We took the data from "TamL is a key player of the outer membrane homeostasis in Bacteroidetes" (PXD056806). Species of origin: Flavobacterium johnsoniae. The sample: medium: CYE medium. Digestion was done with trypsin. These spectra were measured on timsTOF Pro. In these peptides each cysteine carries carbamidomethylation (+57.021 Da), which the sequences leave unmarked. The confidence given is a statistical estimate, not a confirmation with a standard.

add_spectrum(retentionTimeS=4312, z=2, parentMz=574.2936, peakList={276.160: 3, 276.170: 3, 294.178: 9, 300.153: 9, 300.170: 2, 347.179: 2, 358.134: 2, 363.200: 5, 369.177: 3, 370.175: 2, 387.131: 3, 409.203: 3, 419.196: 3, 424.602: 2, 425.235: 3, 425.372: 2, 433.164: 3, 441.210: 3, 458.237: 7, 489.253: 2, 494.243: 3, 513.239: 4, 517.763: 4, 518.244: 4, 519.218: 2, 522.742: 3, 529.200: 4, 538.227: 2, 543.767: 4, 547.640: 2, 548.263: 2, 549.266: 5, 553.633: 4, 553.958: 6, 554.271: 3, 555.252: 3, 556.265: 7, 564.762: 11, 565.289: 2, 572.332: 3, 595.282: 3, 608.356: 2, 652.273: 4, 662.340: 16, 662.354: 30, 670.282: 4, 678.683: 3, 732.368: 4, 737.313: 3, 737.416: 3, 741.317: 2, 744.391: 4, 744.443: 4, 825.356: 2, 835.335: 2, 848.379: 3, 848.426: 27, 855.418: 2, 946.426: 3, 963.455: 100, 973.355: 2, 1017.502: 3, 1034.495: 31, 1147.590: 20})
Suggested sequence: LADWLT(-h2o)GDFK (likely); alternatively LADWLTGD(-h2o)FK (unlikely)
Observed mass: 1146.573 Da
Ions assigned for the leading candidate: 294.18 -> y2, 409.20 -> y3, 549.27 -> y5, 662.35 -> y6, 848.43 -> y7, 963.46 -> y8, 1034.50 -> y9, 300.15 -> b3, 276.17 -> y2-H2O, 946.43 -> y8-NH3, 565.29 -> prec-H2O^2, 300.17 -> int WL, 369.18 -> int LT(-h2o)GD